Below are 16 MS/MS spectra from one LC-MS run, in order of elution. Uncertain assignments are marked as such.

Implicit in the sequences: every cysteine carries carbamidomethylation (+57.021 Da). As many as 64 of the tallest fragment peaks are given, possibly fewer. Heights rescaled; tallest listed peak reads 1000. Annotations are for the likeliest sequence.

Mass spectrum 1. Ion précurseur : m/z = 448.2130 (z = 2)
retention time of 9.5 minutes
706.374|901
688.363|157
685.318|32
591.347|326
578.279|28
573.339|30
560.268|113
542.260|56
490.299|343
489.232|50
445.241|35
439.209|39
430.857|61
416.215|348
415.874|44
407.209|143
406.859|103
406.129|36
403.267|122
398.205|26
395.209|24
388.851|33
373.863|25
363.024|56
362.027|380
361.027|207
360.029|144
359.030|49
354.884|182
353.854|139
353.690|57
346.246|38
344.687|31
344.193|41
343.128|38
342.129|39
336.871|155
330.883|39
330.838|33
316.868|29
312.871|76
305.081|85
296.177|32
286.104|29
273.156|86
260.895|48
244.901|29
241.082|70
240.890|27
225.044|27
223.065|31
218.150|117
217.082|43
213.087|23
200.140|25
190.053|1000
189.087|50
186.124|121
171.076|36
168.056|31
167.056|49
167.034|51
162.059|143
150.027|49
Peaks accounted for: 190.053 b1, 706.374 y7, 416.215 p-CH4SO 2+, 490.299 y5, 591.347 y6, 688.363 y7-H2O, 162.059 a1, 403.267 y4, 186.124 int(GK), 218.150 y2, 273.156 int(SGK), 305.081 b2, 241.082 b2-CH4SO, 353.690 y7 2+, 189.087 int(TS), 217.082 int(DT), 344.193 int(SGKA), 439.209 p-H2O 2+, 342.129 b3-CH4SO, 346.246 y3, 406.129 b3, 171.076 int(TS-H2O), 296.177 y6 2+, 685.318 b7-CH4SO, 344.687 y7-H2O 2+, 573.339 y6-H2O, 200.140 y2-H2O
Sequences that fit:
#1 [+42.0106]-M[+15.9949]DTSGKAK, probability 99%
Modified residues: acetylation on the N-terminus and oxidation on M1
Theoretical neutral mass: 894.4117 Da
Residues the ladder does not order: A7-K8

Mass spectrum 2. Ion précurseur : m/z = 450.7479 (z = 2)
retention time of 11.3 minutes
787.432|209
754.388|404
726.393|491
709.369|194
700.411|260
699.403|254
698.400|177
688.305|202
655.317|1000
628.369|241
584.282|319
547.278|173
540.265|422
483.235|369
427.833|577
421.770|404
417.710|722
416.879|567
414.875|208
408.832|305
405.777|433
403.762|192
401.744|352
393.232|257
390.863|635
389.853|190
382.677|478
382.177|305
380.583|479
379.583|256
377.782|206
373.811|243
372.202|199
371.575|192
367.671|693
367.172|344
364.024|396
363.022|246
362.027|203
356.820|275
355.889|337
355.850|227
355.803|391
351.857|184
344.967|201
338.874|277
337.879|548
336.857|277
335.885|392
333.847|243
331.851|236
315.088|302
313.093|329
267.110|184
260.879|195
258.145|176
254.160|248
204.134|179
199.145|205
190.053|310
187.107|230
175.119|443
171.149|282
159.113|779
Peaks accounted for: 655.317 b7, 726.393 a8, 754.388 b8, 483.235 b5, 584.282 b6, 258.145 y5-H2O 2+
Sequences that fit:
#1 RGPGDTAVK, probability 60%

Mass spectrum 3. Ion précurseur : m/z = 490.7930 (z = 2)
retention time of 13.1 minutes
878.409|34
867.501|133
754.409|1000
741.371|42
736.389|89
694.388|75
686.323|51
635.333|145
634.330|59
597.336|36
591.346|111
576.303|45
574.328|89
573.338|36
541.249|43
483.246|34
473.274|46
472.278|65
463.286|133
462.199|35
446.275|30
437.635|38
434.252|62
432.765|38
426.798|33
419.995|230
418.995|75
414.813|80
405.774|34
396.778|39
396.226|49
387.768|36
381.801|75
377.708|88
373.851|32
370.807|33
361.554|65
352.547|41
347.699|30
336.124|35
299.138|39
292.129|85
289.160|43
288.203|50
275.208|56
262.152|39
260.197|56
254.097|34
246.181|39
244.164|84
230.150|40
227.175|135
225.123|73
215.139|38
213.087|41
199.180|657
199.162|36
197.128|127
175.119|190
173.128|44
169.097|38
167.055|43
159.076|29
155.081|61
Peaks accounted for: 754.409 y6, 199.180 a2, 227.175 b2, 867.501 y7, 463.286 y4, 591.346 y5, 377.708 y6 2+, 292.129 int(YQ), 434.252 y7 2+, 275.208 y2, 230.150 int(TK), 573.338 y5-H2O
Sequences that fit:
#1 LIYQSTKK, probability 90%
Modified residues: none
Theoretical neutral mass: 979.5702 Da
Residues the ladder does not order: S5-T6

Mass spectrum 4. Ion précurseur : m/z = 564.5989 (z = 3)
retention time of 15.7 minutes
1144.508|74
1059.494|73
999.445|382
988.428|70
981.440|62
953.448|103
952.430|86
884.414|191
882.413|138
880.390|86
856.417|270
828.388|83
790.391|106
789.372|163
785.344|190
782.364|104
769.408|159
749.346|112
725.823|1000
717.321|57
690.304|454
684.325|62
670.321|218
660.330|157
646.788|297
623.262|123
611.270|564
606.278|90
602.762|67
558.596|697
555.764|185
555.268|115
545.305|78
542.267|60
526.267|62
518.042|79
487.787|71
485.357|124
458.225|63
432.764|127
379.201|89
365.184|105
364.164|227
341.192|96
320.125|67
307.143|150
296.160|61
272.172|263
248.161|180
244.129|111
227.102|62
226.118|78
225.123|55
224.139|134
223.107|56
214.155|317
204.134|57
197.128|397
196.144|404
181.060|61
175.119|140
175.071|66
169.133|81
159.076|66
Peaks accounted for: 725.823 y13 2+, 558.596 p-H2O 3+, 611.270 y10 2+, 690.304 y12 2+, 214.155 a2, 646.788 y11 2+, 364.164 y3, 307.143 y2, 224.139 b2-H2O, 623.262 y5, 782.364 y14 2+, 606.278 b11-H2O 2+, 602.762 y10-NH3 2+, 159.076 int(AS), 684.325 b13-H2O 2+, 296.160 b3-NH3, 225.123 b2-NH3
Sequences that fit:
#1 QIASAPRTEDCVGCK, probability 99%
Modified residues: only the fixed ones
Theoretical neutral mass: 1690.7767 Da
Residues the ladder does not order: P6-D10, C11-V12, C14-K15
Further peaks fit a co-eluting peptide: KDVDGAYMTK, 2+, precursor 564.28. Ions: 244.129 b2, 248.161 y2, 379.201 y3, 458.225 b4, 542.267 y4, 670.321 y6, 749.346 b7, 785.344 y7, 880.390 b8, 884.414 y8, 999.445 y9

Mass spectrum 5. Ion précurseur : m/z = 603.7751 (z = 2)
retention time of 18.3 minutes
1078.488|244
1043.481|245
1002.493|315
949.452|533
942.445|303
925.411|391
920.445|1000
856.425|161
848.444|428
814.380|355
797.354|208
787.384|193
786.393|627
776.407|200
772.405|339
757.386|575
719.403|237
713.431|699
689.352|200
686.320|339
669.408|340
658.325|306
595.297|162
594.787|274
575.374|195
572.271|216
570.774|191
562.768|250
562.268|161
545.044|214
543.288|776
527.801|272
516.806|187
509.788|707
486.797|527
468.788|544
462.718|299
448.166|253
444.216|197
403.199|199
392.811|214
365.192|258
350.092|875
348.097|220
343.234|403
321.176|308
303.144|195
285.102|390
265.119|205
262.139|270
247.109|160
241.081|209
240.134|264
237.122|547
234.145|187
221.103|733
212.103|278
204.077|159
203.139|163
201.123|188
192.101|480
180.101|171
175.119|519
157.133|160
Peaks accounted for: 237.122 a2, 925.411 y7-NH3, 814.380 y6, 686.320 y5, 942.445 y7, 462.718 y7-H2O 2+, 262.139 y2, 1043.481 y8, 572.271 y4, 797.354 y6-NH3, 265.119 b2, 247.109 b2-H2O
Sequences that fit:
#1 YTQQNFYDK, probability 99%
Modified residues: none
Theoretical neutral mass: 1205.5353 Da
Residues the ladder does not order: F6-Y7, D8-K9

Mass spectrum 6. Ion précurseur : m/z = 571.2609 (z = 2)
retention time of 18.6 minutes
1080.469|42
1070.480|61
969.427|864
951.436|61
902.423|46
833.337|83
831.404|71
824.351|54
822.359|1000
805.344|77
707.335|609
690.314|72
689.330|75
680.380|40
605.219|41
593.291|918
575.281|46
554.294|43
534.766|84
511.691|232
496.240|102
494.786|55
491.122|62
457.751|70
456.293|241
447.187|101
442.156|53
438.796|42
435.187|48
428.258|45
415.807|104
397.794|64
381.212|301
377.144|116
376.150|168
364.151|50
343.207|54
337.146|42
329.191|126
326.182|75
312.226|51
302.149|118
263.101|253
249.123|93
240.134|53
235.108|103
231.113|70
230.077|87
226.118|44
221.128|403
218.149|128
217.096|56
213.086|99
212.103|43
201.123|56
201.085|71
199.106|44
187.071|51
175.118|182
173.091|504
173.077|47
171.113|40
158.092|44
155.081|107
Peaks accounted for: 822.359 y7, 593.291 y5, 969.427 y8, 707.335 y6, 173.091 b2, 221.128 int(TF-CO), 381.212 y3, 263.101 int(FD), 376.150 int(PDY), 218.149 y2, 302.149 b3-H2O, 377.144 int(FDN), 155.081 b2-H2O, 235.108 int(YA), 496.240 y4, 447.187 int(PDYA), 213.086 int(PD), 249.123 int(TF), 230.077 int(DN), 231.113 int(TF-H2O), 1070.480 y9, 201.123 y2-NH3, 442.156 int(DNPD), 364.151 int(TFD), 435.187 b4, 575.281 y5-H2O, 212.103 int(NP)
Sequences that fit:
#1 ATFDNPDYAK, probability 99%
Modified residues: none
Theoretical neutral mass: 1140.5088 Da
Residues the ladder does not order: A9-K10

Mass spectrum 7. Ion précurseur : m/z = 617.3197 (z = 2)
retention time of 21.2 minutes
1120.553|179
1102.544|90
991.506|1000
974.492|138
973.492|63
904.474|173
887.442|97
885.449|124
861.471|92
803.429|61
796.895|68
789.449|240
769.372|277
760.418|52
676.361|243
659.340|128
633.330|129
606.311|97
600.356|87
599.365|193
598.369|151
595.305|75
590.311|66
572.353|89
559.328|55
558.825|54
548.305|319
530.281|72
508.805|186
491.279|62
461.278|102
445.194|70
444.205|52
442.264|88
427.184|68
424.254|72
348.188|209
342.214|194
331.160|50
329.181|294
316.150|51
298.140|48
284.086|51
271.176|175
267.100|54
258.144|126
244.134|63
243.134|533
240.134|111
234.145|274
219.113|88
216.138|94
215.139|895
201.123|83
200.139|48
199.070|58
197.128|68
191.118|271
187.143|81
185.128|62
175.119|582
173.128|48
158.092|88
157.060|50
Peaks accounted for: 991.506 y9, 215.139 a2, 243.134 b2, 548.305 y5, 329.181 int(LQS), 234.145 y2, 676.361 y6, 789.449 y7, 348.188 y3, 1120.553 y10, 904.474 y8, 974.492 y9-NH3, 659.340 y6-NH3, 461.278 y4, 887.442 y8-NH3, 216.138 y2-H2O, 1102.544 y10-H2O, 442.264 int(LQSL), 201.123 int(SL), 445.194 b4, 427.184 b4-H2O, 973.492 y9-H2O, 316.150 int(SDL), 331.160 y3-NH3, 173.128 int(SL-CO), 298.140 int(SDL-H2O)
Sequences that fit:
#1 LESDLQSLNSK, probability 99%
Modified residues: none
Theoretical neutral mass: 1232.6248 Da
Residues the ladder does not order: S10-K11

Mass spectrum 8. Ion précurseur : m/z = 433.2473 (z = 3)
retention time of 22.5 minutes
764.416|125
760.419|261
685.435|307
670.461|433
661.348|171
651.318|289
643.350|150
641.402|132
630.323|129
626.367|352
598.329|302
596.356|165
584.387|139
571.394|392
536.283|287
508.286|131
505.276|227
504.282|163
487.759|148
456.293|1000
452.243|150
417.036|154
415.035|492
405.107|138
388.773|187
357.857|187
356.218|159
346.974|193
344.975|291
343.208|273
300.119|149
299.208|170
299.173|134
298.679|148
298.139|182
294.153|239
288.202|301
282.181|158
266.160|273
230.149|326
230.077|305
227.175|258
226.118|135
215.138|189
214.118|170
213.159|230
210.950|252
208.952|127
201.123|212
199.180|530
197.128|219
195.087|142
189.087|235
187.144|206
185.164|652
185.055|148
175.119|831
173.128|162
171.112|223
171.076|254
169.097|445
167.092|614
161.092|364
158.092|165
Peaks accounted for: 175.119 y1, 199.180 a2, 536.283 y10 2+, 343.208 y3, 227.175 b2, 357.857 y10 3+, 158.092 y1-NH3, 504.282 y10-CH4SO 2+, 452.243 y8 2+, 643.350 y6, 487.759 y9 2+
Sequences that fit:
#1 ILPALM[+15.9949]DGKPAR, probability 98%
Modified residues: oxidation on M6
Theoretical neutral mass: 1296.7224 Da
Residues the ladder does not order: L5-M6, D7-K9, P10-A11

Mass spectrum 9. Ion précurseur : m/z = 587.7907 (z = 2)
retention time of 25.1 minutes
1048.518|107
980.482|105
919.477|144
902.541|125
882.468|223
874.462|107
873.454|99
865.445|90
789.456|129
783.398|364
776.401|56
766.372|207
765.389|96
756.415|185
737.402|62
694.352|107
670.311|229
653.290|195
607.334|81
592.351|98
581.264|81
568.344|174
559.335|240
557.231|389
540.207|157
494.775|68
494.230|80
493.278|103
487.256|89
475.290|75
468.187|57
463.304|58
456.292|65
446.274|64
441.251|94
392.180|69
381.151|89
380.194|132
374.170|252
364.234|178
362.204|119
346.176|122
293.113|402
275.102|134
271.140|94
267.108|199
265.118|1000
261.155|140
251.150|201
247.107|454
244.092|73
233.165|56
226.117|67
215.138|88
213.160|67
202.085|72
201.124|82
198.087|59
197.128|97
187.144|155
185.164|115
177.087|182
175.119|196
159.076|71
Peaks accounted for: 265.118 a2, 293.113 b2, 557.231 y5, 783.398 y7, 374.170 b3-H2O, 670.311 y6, 882.468 y8, 766.372 y7-NH3, 251.150 int(LH), 267.108 int(HE), 653.290 y6-NH3, 177.087 y2, 364.234 int(LLH), 540.207 y5-NH3, 275.102 b2-H2O, 380.194 int(LHE), 185.164 int(VL-CO), 980.482 b8-H2O, 493.278 int(LLHE), 765.389 y7-H2O, 865.445 y8-NH3, 381.151 int(HEN), 487.256 b4-H2O, 244.092 int(EN), 159.076 y2-H2O, 392.180 b3, 213.160 int(VL), 737.402 b6-H2O, 463.304 int(VLLH), 468.187 int(HENS)
Sequences that fit:
#1 EYVLLHENSA, probability 99%
Modified residues: none
Theoretical neutral mass: 1173.5666 Da
Residues the ladder does not order: E1-Y2, H6-N8, S9-A10

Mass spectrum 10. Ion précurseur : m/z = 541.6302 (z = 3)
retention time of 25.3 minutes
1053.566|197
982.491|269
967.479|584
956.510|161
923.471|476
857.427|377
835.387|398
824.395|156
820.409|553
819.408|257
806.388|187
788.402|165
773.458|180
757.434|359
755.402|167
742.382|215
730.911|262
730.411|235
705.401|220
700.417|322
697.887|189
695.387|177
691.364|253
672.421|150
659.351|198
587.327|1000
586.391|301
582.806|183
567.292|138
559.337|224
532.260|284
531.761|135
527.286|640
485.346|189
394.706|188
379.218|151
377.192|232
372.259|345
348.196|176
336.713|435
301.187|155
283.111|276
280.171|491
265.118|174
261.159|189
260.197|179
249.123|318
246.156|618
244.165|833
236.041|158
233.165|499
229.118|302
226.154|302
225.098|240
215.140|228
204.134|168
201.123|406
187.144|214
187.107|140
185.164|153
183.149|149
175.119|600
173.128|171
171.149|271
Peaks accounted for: 527.286 y10 2+, 175.119 y1, 201.123 a2, 229.118 b2, 1053.566 y10, 697.887 y13 2+, 582.806 y11-H2O 2+, 956.510 y9
Sequences that fit:
#1 VELVEPPKDAAIGER, probability 90%
Modified residues: none
Theoretical neutral mass: 1621.8675 Da
Residues the ladder does not order: V1-E2, L3-E5, P7-E14

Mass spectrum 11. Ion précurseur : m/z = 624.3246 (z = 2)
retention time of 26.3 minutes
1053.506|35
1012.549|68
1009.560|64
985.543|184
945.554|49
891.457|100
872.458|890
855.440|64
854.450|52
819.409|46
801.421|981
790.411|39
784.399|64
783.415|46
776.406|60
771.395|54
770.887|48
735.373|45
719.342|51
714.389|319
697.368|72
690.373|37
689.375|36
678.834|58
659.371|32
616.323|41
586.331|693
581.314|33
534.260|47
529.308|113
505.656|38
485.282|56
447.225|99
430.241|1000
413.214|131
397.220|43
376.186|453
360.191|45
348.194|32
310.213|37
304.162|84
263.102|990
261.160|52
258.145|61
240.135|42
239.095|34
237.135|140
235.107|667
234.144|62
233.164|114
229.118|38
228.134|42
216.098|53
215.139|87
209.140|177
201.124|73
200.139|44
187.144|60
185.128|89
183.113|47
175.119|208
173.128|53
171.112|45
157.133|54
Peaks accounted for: no assignments
Sequences that fit: unassigned

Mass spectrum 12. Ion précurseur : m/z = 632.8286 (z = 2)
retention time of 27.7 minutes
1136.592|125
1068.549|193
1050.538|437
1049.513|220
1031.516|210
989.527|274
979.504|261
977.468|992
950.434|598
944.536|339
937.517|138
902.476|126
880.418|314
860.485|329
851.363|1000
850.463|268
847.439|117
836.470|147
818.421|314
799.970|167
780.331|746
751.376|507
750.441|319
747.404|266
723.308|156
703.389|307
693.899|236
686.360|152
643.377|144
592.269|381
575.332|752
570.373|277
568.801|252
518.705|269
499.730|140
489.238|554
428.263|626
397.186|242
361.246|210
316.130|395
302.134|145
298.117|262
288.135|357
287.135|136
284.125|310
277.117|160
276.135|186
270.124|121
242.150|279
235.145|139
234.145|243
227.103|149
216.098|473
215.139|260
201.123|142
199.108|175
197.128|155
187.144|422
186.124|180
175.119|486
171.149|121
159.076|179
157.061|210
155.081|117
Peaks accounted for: 860.485 y7, 989.527 y8, 747.404 y6, 568.801 y9 2+, 234.145 y2, 1031.516 b9, 276.135 b3, 902.476 b8, 1136.592 y9
Sequences that fit:
#1 GAFELIRDESK, probability 90%
Modified residues: none
Theoretical neutral mass: 1263.6459 Da
Residues the ladder does not order: G1-A2, I6-D8, S10-K11

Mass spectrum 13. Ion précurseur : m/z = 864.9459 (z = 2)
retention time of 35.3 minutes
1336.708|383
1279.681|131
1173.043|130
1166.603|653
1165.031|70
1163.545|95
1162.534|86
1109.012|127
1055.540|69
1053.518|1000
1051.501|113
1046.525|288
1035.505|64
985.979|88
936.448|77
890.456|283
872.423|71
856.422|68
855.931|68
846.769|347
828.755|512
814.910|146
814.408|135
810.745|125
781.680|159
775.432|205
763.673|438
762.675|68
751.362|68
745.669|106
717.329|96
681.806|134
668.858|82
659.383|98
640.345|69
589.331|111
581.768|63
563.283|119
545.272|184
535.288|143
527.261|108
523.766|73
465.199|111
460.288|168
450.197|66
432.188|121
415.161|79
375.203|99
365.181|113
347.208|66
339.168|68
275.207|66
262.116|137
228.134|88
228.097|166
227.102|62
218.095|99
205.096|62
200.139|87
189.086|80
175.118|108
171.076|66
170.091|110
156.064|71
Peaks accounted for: 1053.518 y9, 1166.603 y10, 1336.708 y12, 890.456 y8, 775.432 y7, 545.272 b6-H2O, 460.288 y4, 228.097 b3-H2O, 535.288 a6, 262.116 int(GFG), 1279.681 y11, 432.188 b5-H2O, 563.283 b6, 589.331 y5, 465.199 int(YDSV), 527.261 y9 2+, 375.203 int(GFGL), 200.139 int(AK), 668.858 y12 2+, 189.086 b2, 936.448 b9-H2O, 640.345 y11 2+, 856.422 p-NH3 2+, 855.931 p-H2O 2+, 275.207 y2, 450.197 b5, 171.076 b2-H2O, 1035.505 y9-H2O, 205.096 int(GF)
Sequences that fit:
#1 STGFGLIYDSVENAKK, probability 99%
Modified residues: none
Theoretical neutral mass: 1727.8730 Da
Residues the ladder does not order: S1-T2, G3-F4, S10-V11, N13-A14

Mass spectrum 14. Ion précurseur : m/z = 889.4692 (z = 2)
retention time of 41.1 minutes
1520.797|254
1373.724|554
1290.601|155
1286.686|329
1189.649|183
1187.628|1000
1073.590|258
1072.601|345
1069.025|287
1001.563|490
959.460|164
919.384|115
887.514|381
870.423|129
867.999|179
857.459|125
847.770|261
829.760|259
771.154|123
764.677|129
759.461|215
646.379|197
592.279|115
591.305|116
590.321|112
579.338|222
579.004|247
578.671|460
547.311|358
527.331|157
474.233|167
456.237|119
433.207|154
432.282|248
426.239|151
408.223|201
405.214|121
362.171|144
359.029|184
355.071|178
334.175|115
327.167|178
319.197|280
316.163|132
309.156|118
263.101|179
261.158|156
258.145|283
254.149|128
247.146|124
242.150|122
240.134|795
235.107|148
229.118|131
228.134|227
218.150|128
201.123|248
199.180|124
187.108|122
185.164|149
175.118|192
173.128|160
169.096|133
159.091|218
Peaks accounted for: 1187.628 y12, 240.134 b3-H2O, 1373.724 y14, 1001.563 y10, 887.514 y9, 547.311 y5, 1072.601 y11, 1286.686 y13, 258.145 b3, 319.197 y3, 1520.797 y15, 432.282 y4, 201.123 y2-NH3, 759.461 y7, 646.379 y6, 474.233 b5-H2O, 235.107 int(FS), 169.096 int(SV-H2O), 316.163 int(VFS-H2O), 229.118 int(DI), 218.150 y2, 247.146 int(VF), 187.108 int(SV), 242.150 int(GAL), 405.214 b4, 334.175 int(VFS)
Sequences that fit:
#1 GTVFSVDANGALVDITAK, probability 99%
Modified residues: none
Theoretical neutral mass: 1776.9258 Da
Residues the ladder does not order: G1-V3, G10-A11, A17-K18

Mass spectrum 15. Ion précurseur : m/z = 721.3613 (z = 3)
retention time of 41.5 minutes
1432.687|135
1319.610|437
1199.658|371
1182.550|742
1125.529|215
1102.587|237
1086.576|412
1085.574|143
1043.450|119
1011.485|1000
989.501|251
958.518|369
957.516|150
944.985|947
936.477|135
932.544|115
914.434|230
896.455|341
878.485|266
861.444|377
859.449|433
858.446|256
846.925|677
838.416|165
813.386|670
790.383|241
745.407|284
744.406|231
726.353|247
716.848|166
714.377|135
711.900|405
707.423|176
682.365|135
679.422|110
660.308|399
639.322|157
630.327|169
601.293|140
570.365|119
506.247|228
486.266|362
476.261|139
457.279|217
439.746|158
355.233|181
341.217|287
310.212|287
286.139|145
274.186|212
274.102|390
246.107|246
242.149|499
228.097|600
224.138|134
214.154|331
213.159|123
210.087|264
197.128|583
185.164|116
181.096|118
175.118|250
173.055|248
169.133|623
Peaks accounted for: no assignments
Sequences that fit: no reliable match

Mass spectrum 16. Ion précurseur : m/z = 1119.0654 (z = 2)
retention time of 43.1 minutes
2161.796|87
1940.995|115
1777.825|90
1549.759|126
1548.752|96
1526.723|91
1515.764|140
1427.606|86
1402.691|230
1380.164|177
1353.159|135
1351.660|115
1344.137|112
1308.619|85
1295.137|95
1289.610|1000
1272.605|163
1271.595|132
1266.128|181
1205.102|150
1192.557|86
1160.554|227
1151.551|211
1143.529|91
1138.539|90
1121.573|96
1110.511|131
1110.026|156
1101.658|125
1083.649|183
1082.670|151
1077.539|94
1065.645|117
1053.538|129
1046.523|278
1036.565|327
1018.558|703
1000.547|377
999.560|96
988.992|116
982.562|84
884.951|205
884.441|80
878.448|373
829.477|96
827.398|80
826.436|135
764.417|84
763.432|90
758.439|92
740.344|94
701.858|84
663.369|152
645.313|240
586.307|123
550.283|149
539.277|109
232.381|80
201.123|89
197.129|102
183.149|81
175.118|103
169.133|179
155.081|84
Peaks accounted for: no assignments
Sequences that fit: unknown

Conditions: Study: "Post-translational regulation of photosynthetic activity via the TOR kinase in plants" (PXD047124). Origin (species): Nicotiana benthamiana. Agroinfiltrated leaves; biotin-labelled proteins enriched on streptavidin beads, or GFP-fusions immunoprecipitated with anti-GFP nanobody beads; on-bead or S-trap trypsin digestion; C18 nanoLC, Q Exactive Plus positive mode, top-10 DDA. Enzyme: trypsin. Dissociation method: HCD.